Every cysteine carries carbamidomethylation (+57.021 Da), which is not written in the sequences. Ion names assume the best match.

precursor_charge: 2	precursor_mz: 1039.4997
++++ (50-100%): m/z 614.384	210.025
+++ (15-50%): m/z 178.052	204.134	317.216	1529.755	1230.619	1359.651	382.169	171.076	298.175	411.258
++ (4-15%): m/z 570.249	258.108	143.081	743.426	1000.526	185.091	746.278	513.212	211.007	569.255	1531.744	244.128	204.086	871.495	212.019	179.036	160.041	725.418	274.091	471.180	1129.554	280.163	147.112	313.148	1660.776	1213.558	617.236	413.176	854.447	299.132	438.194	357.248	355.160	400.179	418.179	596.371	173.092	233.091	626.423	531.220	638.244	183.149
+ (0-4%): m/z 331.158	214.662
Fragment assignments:
y1 147.112
y2 204.134
y3 317.216
y6 614.384
y7 743.426
y8 871.495
y9 1000.526
y10 1129.554
y11 1230.619
y12 1359.651
y14 1529.755
b2 143.081
b3 244.128
b4 331.158
y6-H2O 596.371
y7-H2O 725.418
y8-NH3 854.447
b4-H2O 313.148
b5-H2O 400.179
b6-H2O 531.220
internal AT 173.092
internal PS 185.091
internal EQ 258.108
internal PSI-H2O 280.163
internal PSI 298.175
internal QEP 355.160
internal PSII 411.258
Best hit: AATSSMGLETEEQEPSIIGK (0.99)
Formula: C86H144N22O35S; Calculated monoisotopic mass: 2076.9885 Da; Error: -1.8 ppm; Share of listed intensity explained: 58%; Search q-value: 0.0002; Protein match: Protein-glutamine gamma-glutamyltransferase E (TGM3, Q08188); Protein positions: 467-486; Species: Homo sapiens; Specificity: one end was not made by the enzyme

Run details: Derived from Homo sapiens. Peptides were produced with trypsin as the protease. Spectra from Q Exactive Plus, fragmentation method HCD.